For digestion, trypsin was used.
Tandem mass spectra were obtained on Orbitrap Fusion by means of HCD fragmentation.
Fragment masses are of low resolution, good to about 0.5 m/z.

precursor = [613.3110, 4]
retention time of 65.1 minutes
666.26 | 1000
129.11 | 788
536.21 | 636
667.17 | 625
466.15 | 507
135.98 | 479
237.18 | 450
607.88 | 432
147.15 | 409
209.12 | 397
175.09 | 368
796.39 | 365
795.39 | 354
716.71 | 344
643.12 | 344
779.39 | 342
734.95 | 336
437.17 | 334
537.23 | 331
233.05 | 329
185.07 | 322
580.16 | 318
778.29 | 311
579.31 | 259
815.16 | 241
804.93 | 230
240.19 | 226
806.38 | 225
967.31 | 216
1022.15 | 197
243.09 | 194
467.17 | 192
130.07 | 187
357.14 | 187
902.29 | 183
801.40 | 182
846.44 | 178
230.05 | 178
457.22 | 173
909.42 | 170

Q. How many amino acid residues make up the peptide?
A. 20 residues in total.

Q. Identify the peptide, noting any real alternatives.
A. HVAEVLEYTKDEQLESLYQR
Assignment confidence: confident, 99%
Runners-up: -

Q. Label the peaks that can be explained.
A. 175.09: y1, 466.15: y3, 579.31: y4, 666.26: y5, 795.39: y6, 237.18: b2, 437.17: b4, 536.21: b5, 778.29: b7, 643.12: b11^2, 716.71: b18^3, 209.12: a2, 135.98: imm. Y, 467.17: y3+i

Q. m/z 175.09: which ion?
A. Assignment for m/z 175.09: y1, i.e. the last residue (R), charge 1+.

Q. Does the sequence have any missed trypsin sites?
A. 1 in total, after K10.

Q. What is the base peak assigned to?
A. m/z: 666.26 | Ion: y5 | Description: the last 5 residues (SLYQR), charge 1+

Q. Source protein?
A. Eukaryotic translation initiation factor 2 subunit 1 (eif2s1.L, A0A8J1LKY1), residues 116 to 135; it is shared, with other genes numbering 1.